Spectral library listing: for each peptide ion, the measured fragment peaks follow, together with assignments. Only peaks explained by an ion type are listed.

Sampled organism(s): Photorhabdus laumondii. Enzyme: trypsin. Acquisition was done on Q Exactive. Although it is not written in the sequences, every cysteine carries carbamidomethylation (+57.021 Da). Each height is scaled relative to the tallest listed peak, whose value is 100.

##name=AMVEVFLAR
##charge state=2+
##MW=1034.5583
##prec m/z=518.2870
72.082 / 44 "Imm-V"
86.097 / 7 "Imm-L/I"
102.056 / 3 "Imm-E"
104.053 / 9 "Imm-M"
120.081 / 5 "Imm-F"
175.090 / 100 "a(2)"
175.119 / 19 "y(1)"
201.124 / 21 "int. VE-CO"
203.085 / 96 "b(2)"
203.121 / 12 "int. MV-CO"
229.118 / 32 "int. VE"
231.116 / 6 "int. MV"
246.156 / 8 "y(2)"
261.160 / 2 "int. FL"
302.153 / 13 "b(3)"
328.187 / 5 "int. VEV"
342.215 / 3 "y(3)-NH3"
359.241 / 12 "y(3)"
360.159 / 3 "int. MVE"
360.233 / 1 "int. VFL"
376.186 / 1 "int. EVF"
403.200 / 2 "a(4)"
431.197 / 6 "b(4)"
489.277 / 5 "int. EVFL"
506.309 / 40 "y(4)"
605.377 / 66 "y(5)"
716.413 / 6 "y(6)-H2O"
734.420 / 92 "y(6)"
815.471 / 1 "y(7)-H2O"
833.488 / 78 "y(7)"
Match probability: 0.99

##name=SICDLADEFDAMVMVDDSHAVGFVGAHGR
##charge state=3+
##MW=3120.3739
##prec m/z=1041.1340
232.141 / 17 "y(2)"
276.065 / 100 "int. CD"
361.154 / 32 "b(3)"
369.203 / 12 "y(3)"
389.149 / 60 "int. ICD"
458.171 / 30 "b(4)-H2O"
460.186 / 16 "int. CDLA"
476.182 / 52 "b(4)"
497.259 / 32 "y(5)"
561.271 / 17 "a(5)"
571.255 / 19 "b(5)-H2O"
589.265 / 15 "b(5)"
596.328 / 17 "y(6)"
800.417 / 65 "y(8)"
827.892 / 28 "y(16)++"
877.432 / 22 "y(17)++"
899.487 / 34 "y(9)"
942.947 / 19 "y(18)++"
970.523 / 36 "y(10)"
978.466 / 35 "y(19)++"
1035.984 / 31 "y(20)++"
1107.593 / 15 "y(11)"
1109.514 / 44 "y(21)++"
1174.037 / 29 "y(22)++"
1194.615 / 37 "y(12)"
1231.556 / 68 "y(23)++"
1267.069 / 79 "y(24)++"
1309.644 / 28 "y(13)"
1323.617 / 22 "y(25)++"
1381.128 / 22 "y(26)++"
1424.669 / 41 "y(14)"
1461.129 / 16 "y(27)++"
1461.652 / 28 "y(27)++ iso1"
1523.736 / 30 "y(15)"
1654.781 / 49 "y(16)"
1753.847 / 20 "y(17)"
Match probability: 0.99

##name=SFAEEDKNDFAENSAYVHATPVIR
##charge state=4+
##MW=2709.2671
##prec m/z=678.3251
201.087 / 10 "int. AE"
207.113 / 100 "a(2)"
235.108 / 33 "b(2)"
306.145 / 8 "b(3)"
397.238 / 18 "y(7)++"
446.772 / 6 "y(8)++"
484.324 / 12 "y(4)"
518.715 / 3 "b(9)++"
528.304 / 6 "y(9)++"
563.822 / 5 "y(10)++"
585.372 / 15 "y(5)"
607.339 / 9 "y(11)++"
656.412 / 27 "y(6)"
664.361 / 10 "y(12)++"
664.858 / 15 "y(12)++ iso1"
719.876 / 4 "y(13)-H2O++"
720.374 / 6 "y(13)-NH3++"
728.881 / 10 "y(13)++"
729.380 / 12 "y(13)++ iso1"
764.400 / 13 "y(14)++"
764.899 / 13 "y(14)++ iso1"
793.468 / 42 "y(7)"
826.064 / 15 "y(22)+++"
837.933 / 4 "y(15)++"
838.435 / 5 "y(15)++ iso1"
892.538 / 17 "y(8)"
921.395 / 3 "b(8)"
952.471 / 4 "y(17)++"
1036.422 / 17 "b(9)"
1055.601 / 10 "y(9)"
1126.639 / 3 "y(10)"
Match probability: 0.99

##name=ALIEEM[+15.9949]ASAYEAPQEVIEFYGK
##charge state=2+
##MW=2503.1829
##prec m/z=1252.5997
185.129 / 14 "b(2)"
204.135 / 20 "y(2)"
243.133 / 10 "int. IE"
298.212 / 11 "b(3)"
355.162 / 12 "int. PQE"
367.198 / 30 "y(3)"
388.117 / 15 "int. EEM[+15.9949]-H2O"
406.127 / 12 "int. EEM[+15.9949]"
454.230 / 17 "int. PQEV"
477.165 / 10 "int. EEM[+15.9949]A"
514.268 / 30 "y(4)"
556.298 / 11 "b(5)"
567.315 / 14 "int. PQEVI"
643.309 / 42 "y(5)"
696.358 / 14 "int. PQEVIE"
703.332 / 15 "b(6)"
756.393 / 35 "y(6)"
774.371 / 20 "b(7)"
855.464 / 15 "y(7)"
861.405 / 10 "b(8)"
914.433 / 18 "b(9)-H2O"
932.442 / 16 "b(9)"
984.500 / 10 "y(8)"
1095.507 / 13 "b(10)"
1209.617 / 100 "y(10)"
1280.655 / 51 "y(11)"
1409.696 / 37 "y(12)"
1572.760 / 51 "y(13)"
1643.802 / 28 "y(14)"
1730.835 / 30 "y(15)"
1801.868 / 18 "y(16)"
Match probability: 0.99

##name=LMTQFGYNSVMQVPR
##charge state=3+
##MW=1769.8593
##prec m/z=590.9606
136.076 / 21 "Imm-Y"
159.113 / 10 "int. SV-CO"
175.119 / 8 "y(1)"
187.108 / 6 "int. SV"
217.137 / 21 "a(2)"
230.113 / 11 "int. TQ"
245.132 / 11 "b(2)"
255.145 / 12 "y(2)-NH3"
260.106 / 7 "int. MQ"
272.172 / 21 "y(2)"
315.674 / 5 "y(5)++"
371.240 / 17 "y(3)"
481.283 / 8 "y(4)-H2O"
482.273 / 5 "y(4)-NH3"
499.299 / 35 "y(4)"
630.340 / 100 "y(5)"
729.408 / 18 "y(6)"
816.440 / 13 "y(7)"
930.487 / 7 "y(8)"
1024.455 / 5 "b(9)-H2O"
Match probability: 0.99

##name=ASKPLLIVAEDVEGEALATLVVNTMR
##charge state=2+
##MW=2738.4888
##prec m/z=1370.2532
211.144 / 15 "int. PL"
324.228 / 39 "int. PLL"
437.312 / 31 "int. PLLI"
497.308 / 11 "b(5)"
521.250 / 29 "y(4)"
536.380 / 22 "int. PLLIV"
592.382 / 18 "b(6)-H2O"
610.392 / 34 "b(6)"
620.317 / 34 "y(5)"
705.466 / 21 "b(7)-H2O"
719.386 / 28 "y(6)"
723.476 / 48 "b(7)"
804.535 / 13 "b(8)-H2O"
822.545 / 43 "b(8)"
832.471 / 18 "y(7)"
893.581 / 24 "b(9)"
933.518 / 29 "y(8)"
1004.556 / 37 "y(9)"
1022.625 / 19 "b(10)"
1117.640 / 22 "y(10)"
1137.651 / 26 "b(11)"
1188.677 / 33 "y(11)"
1236.721 / 20 "b(12)"
1317.720 / 10 "y(12)"
1361.247 / 15 "precursor-H2O++"
1365.763 / 20 "b(13)"
1374.741 / 58 "y(13)"
1503.784 / 53 "y(14)"
1551.827 / 12 "b(15)"
1602.854 / 36 "y(15)"
1717.884 / 45 "y(16)"
1846.923 / 48 "y(17)"
1917.966 / 100 "y(18)"
2017.042 / 92 "y(19)"
2130.111 / 45 "y(20)"
2243.193 / 15 "y(21)"
2453.332 / 14 "y(23)"
Match probability: 0.99